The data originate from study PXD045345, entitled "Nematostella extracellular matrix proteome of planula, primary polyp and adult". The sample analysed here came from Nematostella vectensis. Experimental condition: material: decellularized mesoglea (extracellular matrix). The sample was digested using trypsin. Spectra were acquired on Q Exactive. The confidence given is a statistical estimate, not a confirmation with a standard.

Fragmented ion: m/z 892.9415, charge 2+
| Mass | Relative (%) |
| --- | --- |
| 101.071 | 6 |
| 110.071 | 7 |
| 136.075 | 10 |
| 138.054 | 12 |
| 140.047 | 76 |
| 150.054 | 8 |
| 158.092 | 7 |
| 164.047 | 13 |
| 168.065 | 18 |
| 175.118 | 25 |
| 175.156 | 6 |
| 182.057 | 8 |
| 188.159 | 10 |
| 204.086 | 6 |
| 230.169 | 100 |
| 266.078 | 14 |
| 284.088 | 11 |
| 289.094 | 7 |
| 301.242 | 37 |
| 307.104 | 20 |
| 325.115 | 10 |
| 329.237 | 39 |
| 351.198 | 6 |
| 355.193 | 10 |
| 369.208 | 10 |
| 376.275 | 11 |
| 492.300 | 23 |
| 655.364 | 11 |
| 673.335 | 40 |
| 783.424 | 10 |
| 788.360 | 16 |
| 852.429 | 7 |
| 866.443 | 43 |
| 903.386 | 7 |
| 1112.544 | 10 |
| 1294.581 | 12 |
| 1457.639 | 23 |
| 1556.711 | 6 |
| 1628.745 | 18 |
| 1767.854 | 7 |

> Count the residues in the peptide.
14 residues.

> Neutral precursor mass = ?
Neutral mass = 2 × (m/z − 1.00728) = 1783.868 Da.

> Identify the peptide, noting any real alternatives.
(+229.16)-VYYQVDDAAGNNAR
Confidence: 0.99

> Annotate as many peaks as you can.
101.071  imm(Q)
136.075  imm(Y)
158.092  y1-NH3
175.118  y1
230.169  tag ion
301.242  a1
329.237  b1
492.300  b2
655.364  b3
673.335  y7
783.424  b4
788.360  y8
903.386  y9
1112.544  b7

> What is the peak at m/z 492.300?
For m/z 492.300, the assignment is b2: the first 2 residues (VY), charge 1+.

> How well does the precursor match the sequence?
A theoretical m/z of 892.9419 puts the error at -0.4 ppm.

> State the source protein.
HYR domain-containing protein (NEMVEDRAFT_v1g120869, A7SJX1), residues 49 to 62.